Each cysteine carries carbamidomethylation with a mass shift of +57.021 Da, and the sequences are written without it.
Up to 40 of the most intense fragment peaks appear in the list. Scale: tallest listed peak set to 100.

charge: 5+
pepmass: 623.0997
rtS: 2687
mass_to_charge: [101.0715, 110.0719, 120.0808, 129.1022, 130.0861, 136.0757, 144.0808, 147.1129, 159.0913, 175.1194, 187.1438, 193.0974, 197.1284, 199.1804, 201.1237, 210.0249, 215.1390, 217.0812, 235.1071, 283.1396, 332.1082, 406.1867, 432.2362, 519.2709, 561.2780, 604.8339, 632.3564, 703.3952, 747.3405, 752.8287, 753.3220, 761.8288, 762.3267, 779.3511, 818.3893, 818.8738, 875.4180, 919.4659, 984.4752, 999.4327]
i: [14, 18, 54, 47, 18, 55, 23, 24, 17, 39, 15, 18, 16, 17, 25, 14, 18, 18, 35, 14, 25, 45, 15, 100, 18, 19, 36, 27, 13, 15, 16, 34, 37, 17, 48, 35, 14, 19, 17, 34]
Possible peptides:
- LKENN[Deamidated]HCHVACSALITDDLTDAIICAR [45%]
- LKEN[Deamidated]NHCHVACSALITDDLTDAIICAR [45%]
Protein: Lysozyme-like protein 1 (LYZL1, Q6UWQ5); Neutral mass: 3110.462 Da
Explained peaks, assuming the first:
175.1194: y1
406.1867: y3
519.2709: y4
632.3564: y5
703.3952: y6
919.4659: y8
761.8288: b13^2
752.8287: b13-H2O^2
753.3220: b13-NH3^2
332.1082: TDD internal
110.0719: H immonium
762.3267: b13^2+i

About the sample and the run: Species: Homo sapiens. Sample details: material: ejaculated spermatozoa. The protein sample was treated with trypsin for digestion. Fragmented by HCD.